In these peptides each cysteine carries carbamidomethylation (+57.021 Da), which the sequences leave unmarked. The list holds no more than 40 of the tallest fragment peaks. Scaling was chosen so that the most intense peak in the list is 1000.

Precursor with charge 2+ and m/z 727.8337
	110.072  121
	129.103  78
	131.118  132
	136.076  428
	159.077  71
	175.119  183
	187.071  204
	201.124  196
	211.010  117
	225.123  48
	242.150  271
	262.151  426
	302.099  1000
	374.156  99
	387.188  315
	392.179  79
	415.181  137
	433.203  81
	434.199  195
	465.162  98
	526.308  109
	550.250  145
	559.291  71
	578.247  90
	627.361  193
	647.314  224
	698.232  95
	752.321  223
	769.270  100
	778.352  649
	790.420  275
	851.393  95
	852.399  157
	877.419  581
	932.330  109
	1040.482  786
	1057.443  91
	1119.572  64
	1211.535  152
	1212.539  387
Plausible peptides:
1. GEDIYVMNVGDSR | 0.99
Mods: none; Calculated monoisotopic mass: 1453.6507 Da; Error: +1.4 ppm; Explained intensity: 62%; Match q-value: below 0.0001; Protein: Probable protein phosphatase 2C 4 (PLL5, Q9LQN6); Location: 425-437; Species: Arabidopsis thaliana; Order taken from the database: G1-E2, N8-V9, G10-D11
Peaks accounted for:
	110.072  121 "none"
	129.103  78 "none"
	131.118  132 "none"
	136.076  428 "immonium Y"
	159.077  71 "a2+"
	175.119  183 "y1+"
	187.071  204 "b2+"
	201.124  196 "none"
	211.010  117 "none"
	225.123  48 "none"
	242.150  271 "none"
	262.151  426 "y2+"
	302.099  1000 "b3+"
	374.156  99 "none"
	387.188  315 "a4+"
	392.179  79 "int. DIY"
	415.181  137 "b4+"
	433.203  81 "none"
	434.199  195 "y4+"
	465.162  98 "none"
	526.308  109 "none"
	550.250  145 "a5+"
	559.291  71 "none"
	578.247  90 "b5+"
	627.361  193 "none"
	647.314  224 "y6+"
	698.232  95 "none"
	752.321  223 "none"
	769.270  100 "none"
	778.352  649 "y7+"
	790.420  275 "none"
	851.393  95 "none"
	852.399  157 "none"
	877.419  581 "y8+"
	932.330  109 "none"
	1040.482  786 "y9+"
	1057.443  91 "none"
	1119.572  64 "none"
	1211.535  152 "none"
	1212.539  387 "none"

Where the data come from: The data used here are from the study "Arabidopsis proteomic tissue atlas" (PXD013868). Material from Arabidopsis thaliana was analysed. Experimental condition: strain: Columbia-0; genotype: wild type. The digestion used trypsin. How were the spectra acquired? On Q Exactive HF, using HCD.